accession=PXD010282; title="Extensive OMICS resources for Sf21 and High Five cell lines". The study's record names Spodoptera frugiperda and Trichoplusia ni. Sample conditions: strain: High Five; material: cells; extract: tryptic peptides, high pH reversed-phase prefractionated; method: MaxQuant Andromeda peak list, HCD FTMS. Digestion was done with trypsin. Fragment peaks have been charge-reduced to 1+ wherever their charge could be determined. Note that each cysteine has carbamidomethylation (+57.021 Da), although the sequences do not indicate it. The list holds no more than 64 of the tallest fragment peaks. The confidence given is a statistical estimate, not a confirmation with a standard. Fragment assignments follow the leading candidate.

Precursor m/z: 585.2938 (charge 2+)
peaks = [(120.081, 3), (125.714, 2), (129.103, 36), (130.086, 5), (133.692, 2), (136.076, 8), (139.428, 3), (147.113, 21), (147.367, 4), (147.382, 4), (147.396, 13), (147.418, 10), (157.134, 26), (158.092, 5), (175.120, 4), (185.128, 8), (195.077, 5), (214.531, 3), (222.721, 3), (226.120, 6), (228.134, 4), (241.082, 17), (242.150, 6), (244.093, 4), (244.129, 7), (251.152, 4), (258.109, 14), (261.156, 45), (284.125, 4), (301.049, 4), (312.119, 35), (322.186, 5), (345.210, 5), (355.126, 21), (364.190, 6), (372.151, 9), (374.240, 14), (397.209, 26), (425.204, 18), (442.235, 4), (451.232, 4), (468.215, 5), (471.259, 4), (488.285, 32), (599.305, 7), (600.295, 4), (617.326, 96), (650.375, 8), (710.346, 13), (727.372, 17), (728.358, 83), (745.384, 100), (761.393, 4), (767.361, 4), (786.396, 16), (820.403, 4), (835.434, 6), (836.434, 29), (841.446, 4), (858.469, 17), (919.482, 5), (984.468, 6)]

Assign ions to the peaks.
{"147.113": "y1", "261.156": "y2", "374.240": "y3", "488.285": "y4", "617.326": "y5", "745.384": "y6", "858.469": "y7", "241.082": "b2", "312.119": "b3", "425.204": "b4", "129.103": "y1-H2O", "130.086": "y1-NH3", "244.129": "y2-NH3", "471.259": "y4-NH3", "600.295": "y5-NH3", "727.372": "y6-H2O", "728.358": "y6-NH3", "364.190": "y6-H2O++", "841.446": "y7-NH3", "284.125": "a3", "397.209": "a4", "157.134": "internal-AL-CO", "185.128": "internal-AL", "228.134": "internal-NL", "242.150": "internal-LQ", "244.093": "internal-EN", "258.109": "internal-QE", "372.151": "internal-QEN"}

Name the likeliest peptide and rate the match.
(pyro)-QEALQENLNK, probability 0.99

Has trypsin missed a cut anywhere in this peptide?
Zero.

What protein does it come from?
Probable prefoldin subunit 6 (LOC113505957, A0A7E5WVT9, Trichoplusia ni), residues 101 to 110.